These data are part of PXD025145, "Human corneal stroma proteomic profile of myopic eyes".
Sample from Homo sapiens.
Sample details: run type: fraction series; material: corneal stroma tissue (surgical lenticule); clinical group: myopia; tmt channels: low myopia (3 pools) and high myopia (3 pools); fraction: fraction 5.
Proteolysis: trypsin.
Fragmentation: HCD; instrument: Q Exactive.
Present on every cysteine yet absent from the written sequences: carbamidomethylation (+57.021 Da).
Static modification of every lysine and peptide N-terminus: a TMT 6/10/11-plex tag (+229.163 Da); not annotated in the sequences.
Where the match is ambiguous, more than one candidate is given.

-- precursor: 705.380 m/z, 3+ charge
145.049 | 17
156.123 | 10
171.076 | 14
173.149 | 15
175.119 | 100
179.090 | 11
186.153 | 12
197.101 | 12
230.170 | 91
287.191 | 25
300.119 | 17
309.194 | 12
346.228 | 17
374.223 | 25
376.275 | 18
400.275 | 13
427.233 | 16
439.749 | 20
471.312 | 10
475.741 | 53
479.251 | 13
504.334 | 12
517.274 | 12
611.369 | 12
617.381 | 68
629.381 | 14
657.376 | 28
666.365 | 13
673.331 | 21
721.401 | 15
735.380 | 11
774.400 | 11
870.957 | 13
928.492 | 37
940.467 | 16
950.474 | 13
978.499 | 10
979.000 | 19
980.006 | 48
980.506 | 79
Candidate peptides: {"GSP(ox)GEAGRP(ox)GEAGLP(ox)GAK": "40%"}
Observed mass: 2113.118 Da
Fragment matches: 376.28 (y1+) | 504.33 (y3+) | 617.38 (y4+) | 309.19 (y4++) | 657.38 (y11++) | 721.40 (y13++) | 870.96 (y16++) | 287.19 (b1+) | 374.22 (b2+) | 673.33 (b5+) | 479.25 (b8++) | 940.47 (b8-NH3+) | 346.23 (a2+) | 300.12 (internal-P(ox)GE) | 230.17 (tag ion)